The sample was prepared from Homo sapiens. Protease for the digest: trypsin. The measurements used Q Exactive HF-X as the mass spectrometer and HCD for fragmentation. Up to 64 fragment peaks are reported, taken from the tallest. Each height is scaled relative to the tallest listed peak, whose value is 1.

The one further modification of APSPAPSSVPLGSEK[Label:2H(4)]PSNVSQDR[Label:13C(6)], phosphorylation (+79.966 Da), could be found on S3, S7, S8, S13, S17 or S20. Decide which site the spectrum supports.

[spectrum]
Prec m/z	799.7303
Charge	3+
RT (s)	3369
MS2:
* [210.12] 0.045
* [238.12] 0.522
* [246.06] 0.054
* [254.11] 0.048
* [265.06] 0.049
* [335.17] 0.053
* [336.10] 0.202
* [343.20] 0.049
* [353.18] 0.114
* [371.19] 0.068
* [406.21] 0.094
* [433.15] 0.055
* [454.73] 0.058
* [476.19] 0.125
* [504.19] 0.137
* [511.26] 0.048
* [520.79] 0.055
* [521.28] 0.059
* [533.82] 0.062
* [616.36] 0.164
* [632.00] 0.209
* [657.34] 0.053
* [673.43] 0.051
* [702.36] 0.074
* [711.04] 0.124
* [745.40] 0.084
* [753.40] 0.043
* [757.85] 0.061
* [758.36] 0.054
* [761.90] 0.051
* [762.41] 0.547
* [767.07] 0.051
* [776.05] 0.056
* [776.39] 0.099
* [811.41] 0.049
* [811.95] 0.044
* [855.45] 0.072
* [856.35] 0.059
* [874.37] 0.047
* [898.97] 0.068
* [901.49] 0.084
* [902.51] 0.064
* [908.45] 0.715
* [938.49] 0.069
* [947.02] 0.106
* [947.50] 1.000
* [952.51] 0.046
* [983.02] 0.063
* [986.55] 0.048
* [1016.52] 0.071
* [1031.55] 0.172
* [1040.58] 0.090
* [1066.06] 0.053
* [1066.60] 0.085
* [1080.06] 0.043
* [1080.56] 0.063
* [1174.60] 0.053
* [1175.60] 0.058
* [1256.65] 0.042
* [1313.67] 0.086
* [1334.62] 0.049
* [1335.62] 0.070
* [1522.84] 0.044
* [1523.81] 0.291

For b3 at 336.10, y18(2+) at 947.50 and y20(2+) at 1031.55, S3 gives a match and placement on S7 gives none. The evidence from b3 at 336.10, y18(2+) at 947.50 and y20(2+) at 1031.55 fits S3 and not S8. There is a fit between y14(2+) at 762.41, y18(2+) at 947.50 and y14 at 1523.81 and S3, and none between y14(2+) at 762.41, y18(2+) at 947.50 and y14 at 1523.81 and S13. S3 is the site: APS[Phospho]PAPSSVPLGSEK[Label:2H(4)]PSNVSQDR[Label:13C(6)].

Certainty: 0.99
Annotated peaks: 238.12 -> b3-H3PO4, 265.06 -> int(PS[Phospho]), 335.17 -> b4-H3PO4, 336.10 -> b3, 353.18 -> int(PAPS), 371.19 -> int(PSSV), 406.21 -> y7(2+), 433.15 -> b4, 454.73 -> y8(2+), 476.19 -> a5, 504.19 -> b5, 511.26 -> y4, 520.79 -> y9(2+), 616.36 -> int(PLGSEK[Label:2H(4)]), 657.34 -> y12(2+), 753.40 -> y14-H2O(2+), 762.41 -> y14(2+), 767.07 -> precursor-H3PO4(3+), 776.05 -> y22(3+), 776.39 -> b9-H3PO4, 811.41 -> y7, 811.95 -> y15(2+), 855.45 -> y16(2+), 856.35 -> b9-H2O, 874.37 -> b9, 898.97 -> y17(2+), 908.45 -> y8, 938.49 -> b20-H3PO4(2+), 947.50 -> y18(2+), 983.02 -> y19(2+), 1031.55 -> y20(2+), 1040.58 -> y9, 1066.06 -> y21-H3PO4(2+), 1256.65 -> y11, 1313.67 -> y12, 1523.81 -> y14